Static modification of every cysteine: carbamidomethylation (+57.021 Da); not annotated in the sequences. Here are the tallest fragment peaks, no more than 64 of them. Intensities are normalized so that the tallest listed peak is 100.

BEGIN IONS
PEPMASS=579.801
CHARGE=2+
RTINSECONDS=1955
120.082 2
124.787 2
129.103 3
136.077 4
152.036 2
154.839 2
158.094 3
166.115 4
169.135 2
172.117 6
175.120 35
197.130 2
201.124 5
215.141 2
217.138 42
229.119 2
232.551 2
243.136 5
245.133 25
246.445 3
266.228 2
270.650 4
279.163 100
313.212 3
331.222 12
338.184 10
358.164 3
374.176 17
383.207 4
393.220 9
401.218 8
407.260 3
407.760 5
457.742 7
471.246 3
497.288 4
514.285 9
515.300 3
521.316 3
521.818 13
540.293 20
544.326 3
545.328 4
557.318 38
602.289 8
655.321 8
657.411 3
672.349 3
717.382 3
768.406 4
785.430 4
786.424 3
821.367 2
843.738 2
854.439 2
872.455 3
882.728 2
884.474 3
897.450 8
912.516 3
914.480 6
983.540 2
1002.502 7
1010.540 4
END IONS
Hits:
  MLELDPERR 99%
Modified residues: none
Theoretical neutral mass: 1157.5863 Da
Species: Trichoplusia ni
Precursor neutral mass: 1157.587 Da
Marked peaks:
mz,ion
175.120,y1
331.222,y2
557.318,y4
279.163,y4^2
672.349,y5
785.430,y6
393.220,y6^2
914.480,y7
457.742,y7^2
514.285,y8^2
245.133,b2
374.176,b3
602.289,b5
158.094,y1-17
313.212,y2-18
540.293,y4-17
270.650,y4-17^2
655.321,y5-17
768.406,y6-17
897.450,y7-17
1010.540,y8-17
217.138,a2
201.124,int. LD-28
215.141,int. LE-28
229.119,int. LD
243.136,int. LE
358.164,int. ELD
383.207,int. PER
471.246,int. LELD

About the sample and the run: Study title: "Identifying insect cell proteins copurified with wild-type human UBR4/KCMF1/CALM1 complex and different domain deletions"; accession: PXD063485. Taxonomy: Trichoplusia ni. Recorded for this sample: strain: High Five cells; material: purified recombinant human UBR4/KCMF1/CALM1 complex with copurified insect proteins; extract: HisTrap affinity and size-exclusion purification. Protease: trypsin. Instrument: Orbitrap Exploris 480; fragmentation: HCD.